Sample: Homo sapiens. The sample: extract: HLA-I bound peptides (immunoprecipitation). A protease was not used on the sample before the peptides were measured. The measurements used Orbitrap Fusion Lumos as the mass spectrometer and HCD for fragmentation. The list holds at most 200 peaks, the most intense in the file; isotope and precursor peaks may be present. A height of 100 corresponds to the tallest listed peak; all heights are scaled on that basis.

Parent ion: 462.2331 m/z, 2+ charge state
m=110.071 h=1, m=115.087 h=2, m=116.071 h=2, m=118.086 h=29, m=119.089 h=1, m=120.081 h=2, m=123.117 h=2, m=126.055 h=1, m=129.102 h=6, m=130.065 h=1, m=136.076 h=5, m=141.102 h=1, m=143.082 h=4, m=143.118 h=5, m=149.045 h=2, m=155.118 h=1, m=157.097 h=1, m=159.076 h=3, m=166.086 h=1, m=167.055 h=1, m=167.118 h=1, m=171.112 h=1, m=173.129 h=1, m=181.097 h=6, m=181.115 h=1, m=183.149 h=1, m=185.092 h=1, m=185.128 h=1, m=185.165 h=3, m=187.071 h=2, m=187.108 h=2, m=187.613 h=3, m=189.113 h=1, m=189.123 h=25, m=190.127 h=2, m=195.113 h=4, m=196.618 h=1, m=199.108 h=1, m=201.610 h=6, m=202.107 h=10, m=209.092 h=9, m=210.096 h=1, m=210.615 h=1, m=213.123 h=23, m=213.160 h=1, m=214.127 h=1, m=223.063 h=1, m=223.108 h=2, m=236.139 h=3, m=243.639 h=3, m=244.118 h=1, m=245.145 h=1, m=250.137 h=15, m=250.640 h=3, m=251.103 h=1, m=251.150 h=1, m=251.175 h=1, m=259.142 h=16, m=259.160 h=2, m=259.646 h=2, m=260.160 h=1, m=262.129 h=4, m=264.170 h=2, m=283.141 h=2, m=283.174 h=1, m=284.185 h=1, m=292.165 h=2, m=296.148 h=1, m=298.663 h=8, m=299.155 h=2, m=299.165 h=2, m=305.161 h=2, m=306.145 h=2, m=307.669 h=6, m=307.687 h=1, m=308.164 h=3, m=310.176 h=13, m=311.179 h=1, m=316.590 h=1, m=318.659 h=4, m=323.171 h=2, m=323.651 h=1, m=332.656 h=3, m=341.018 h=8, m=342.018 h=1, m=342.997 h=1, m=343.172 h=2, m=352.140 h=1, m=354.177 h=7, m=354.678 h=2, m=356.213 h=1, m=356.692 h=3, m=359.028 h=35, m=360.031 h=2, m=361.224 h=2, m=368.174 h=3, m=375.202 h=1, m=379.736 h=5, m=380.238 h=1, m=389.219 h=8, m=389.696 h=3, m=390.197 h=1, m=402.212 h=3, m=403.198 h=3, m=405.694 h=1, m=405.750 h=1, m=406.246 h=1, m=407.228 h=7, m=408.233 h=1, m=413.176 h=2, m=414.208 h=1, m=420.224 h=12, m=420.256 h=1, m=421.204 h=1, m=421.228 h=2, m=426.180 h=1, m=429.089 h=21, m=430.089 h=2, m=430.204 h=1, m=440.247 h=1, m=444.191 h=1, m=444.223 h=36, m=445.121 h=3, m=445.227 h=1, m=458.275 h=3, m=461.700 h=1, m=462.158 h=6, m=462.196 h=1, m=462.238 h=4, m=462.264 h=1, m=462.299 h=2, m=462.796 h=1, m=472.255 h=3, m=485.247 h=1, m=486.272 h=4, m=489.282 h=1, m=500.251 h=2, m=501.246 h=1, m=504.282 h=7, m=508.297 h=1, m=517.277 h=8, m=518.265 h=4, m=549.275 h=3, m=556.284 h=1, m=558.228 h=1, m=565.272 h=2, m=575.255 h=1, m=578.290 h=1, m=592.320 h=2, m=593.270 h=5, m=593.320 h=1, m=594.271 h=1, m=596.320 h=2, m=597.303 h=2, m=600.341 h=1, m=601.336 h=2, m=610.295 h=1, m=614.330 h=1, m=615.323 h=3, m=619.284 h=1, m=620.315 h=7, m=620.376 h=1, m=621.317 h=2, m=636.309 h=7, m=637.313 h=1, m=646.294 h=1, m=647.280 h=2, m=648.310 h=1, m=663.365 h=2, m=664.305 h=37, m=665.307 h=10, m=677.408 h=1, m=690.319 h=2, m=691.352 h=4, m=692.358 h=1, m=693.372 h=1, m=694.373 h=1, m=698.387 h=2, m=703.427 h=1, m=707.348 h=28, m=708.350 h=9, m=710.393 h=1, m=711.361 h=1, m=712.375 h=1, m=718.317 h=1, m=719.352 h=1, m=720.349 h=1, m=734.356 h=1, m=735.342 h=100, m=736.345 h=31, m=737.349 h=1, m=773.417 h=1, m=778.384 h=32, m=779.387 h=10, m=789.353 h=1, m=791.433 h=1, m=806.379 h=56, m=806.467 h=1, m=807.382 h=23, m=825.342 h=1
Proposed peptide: DARSYAAAV (99%)
Modified residues: none; Mass error: +0.9 ppm; Matched intensity: 46%; Bond coverage: 7 of 8; Source protein: Phosphatidylinositol-3,5-bisphosphate 3-phosphatase MTMR3 (MTMR3, Q13615); Protein positions: 316-324; Species: Homo sapiens; Precursor neutral mass: 922.452 Da; Residues whose order the peaks leave open: D1-A2
Peak assignments: 118.086 is y1; 119.089 is y1 13C; 136.076 is Imm-Y; 159.076 is a2; 171.112 is y2-H2O; 187.071 is b2; 189.123 is y2; 190.127 is y2 13C; 260.160 is y3; 306.145 is int. YAA; 323.651 is b6-H2O++; 332.656 is b6++; 343.172 is b3; 368.174 is b7++; 402.212 is a4; 413.176 is b4-NH3; 430.204 is b4; 565.272 is a5; 575.255 is b5-H2O; 593.270 is b5; 594.271 is b5 13C; 636.309 is a6; 637.313 is a6 13C; 646.294 is b6-H2O; 647.280 is b6-NH3; 664.305 is b6; 665.307 is b6 13C; 707.348 is a7; 708.350 is a7 13C; 718.317 is b7-NH3; 735.342 is b7; 736.345 is b7 13C; 737.349 is b7 13C2; 778.384 is a8; 779.387 is a8 13C; 789.353 is b8-NH3; 806.379 is b8; 807.382 is b8 13C